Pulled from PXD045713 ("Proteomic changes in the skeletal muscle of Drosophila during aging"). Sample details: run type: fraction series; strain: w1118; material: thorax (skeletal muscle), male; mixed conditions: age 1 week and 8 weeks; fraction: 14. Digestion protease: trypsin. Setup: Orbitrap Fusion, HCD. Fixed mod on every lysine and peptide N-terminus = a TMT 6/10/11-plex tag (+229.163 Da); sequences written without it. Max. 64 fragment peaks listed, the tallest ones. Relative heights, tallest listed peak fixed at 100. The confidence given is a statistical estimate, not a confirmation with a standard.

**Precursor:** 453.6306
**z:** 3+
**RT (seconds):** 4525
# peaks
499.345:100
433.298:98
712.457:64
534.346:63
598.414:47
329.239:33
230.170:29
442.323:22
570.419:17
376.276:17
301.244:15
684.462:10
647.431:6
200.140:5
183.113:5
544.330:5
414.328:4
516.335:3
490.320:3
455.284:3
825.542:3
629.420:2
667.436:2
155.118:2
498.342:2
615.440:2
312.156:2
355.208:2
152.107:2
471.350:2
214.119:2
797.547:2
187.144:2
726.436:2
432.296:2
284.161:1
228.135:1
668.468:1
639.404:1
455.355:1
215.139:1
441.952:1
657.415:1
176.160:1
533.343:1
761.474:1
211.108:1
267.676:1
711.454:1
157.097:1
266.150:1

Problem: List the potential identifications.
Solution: VIGVNLTGK
Reliability: 99%
Other candidates: none in contention

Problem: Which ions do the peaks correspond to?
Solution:
y1	376.276
y2	433.298
y3	534.346
y3++	267.676
y4	647.431
y5	761.474
b1	329.239
b2	442.323
b3	499.345
b4	598.414
b5	712.457
b6	825.542
y3-H2O	516.335
y4-H2O	629.420
a1	301.244
a2	414.328
a3	471.350
a4	570.419
a5	684.462
a6	797.547
int(GV)	157.097
int(LT-CO)	187.144
int(NL-CO)	200.140
int(VN)	214.119
int(LT)	215.139
int(NL)	228.135
tag ion	230.170

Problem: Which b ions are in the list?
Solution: b1, b2, b3, b4, b5 and b6.

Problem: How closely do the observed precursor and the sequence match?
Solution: Calc. m/z 453.6306, error +0.1 ppm.

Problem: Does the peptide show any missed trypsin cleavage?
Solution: It has none.

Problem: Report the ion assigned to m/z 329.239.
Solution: m/z 329.239 corresponds to b1, i.e. the first residue (V), charge 1+.